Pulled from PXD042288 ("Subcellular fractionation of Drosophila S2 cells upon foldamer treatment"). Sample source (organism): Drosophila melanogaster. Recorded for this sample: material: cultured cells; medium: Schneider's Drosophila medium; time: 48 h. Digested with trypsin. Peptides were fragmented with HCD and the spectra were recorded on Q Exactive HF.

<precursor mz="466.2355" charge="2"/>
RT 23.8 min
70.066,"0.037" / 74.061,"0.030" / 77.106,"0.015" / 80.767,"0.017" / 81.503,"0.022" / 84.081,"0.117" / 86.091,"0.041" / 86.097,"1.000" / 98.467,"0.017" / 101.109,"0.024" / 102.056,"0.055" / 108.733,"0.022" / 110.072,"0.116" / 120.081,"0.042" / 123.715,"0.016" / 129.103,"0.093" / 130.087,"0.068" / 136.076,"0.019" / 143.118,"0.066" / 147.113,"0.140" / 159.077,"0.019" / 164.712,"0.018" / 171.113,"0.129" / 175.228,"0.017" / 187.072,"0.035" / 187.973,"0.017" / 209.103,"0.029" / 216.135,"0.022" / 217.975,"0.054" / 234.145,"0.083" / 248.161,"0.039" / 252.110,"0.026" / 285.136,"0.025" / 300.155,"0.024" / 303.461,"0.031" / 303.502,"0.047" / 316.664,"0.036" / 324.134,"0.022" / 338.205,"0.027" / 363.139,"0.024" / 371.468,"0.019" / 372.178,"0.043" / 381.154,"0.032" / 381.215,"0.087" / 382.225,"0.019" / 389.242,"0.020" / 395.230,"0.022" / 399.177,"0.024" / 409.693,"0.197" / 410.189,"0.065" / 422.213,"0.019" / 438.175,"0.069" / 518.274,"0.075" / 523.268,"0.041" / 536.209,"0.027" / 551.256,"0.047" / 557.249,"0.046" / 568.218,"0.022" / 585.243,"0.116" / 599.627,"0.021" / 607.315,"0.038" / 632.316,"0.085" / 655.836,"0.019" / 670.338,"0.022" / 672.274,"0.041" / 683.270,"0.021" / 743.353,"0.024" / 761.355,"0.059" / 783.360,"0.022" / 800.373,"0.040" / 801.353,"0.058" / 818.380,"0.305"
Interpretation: LGENHFSK (high)
Mods: none
Formula: C41H62N12O13
Theoretical neutral mass: 930.4559 Da
Intensity explained: 74%
Bond coverage: 7 of 7
Observed mass: 930.456 Da
Stretches of unproven order: none
Assigned peaks: 84.081 (imm(K-NH3)); 86.097 (imm(L/I)); 101.109 (imm(K)); 102.056 (imm(E)); 110.072 (imm(H)); 120.081 (imm(F)); 129.103 (y1-H2O); 130.087 (y1-NH3); 143.118 (a2); 147.113 (y1); 159.077 (int(GE-CO)); 171.113 (b2); 187.072 (int(GE)); 216.135 (y2-H2O); 234.145 (y2); 252.110 (int(NH)); 285.136 (int(HF)); 300.155 (b3); 316.664 (y5^2); 363.139 (int(ENH-H2O)); 372.178 (y6-H2O^2); 381.154 (int(ENH)); 381.215 (y3); 399.177 (int(NHF)); 409.693 (y7^2); 438.175 (int(GENH)); 518.274 (y4); 551.256 (b5); 632.316 (y5); 743.353 (y6-H2O); 761.355 (y6); 800.373 (y7-H2O); 801.353 (y7-NH3); 818.380 (y7)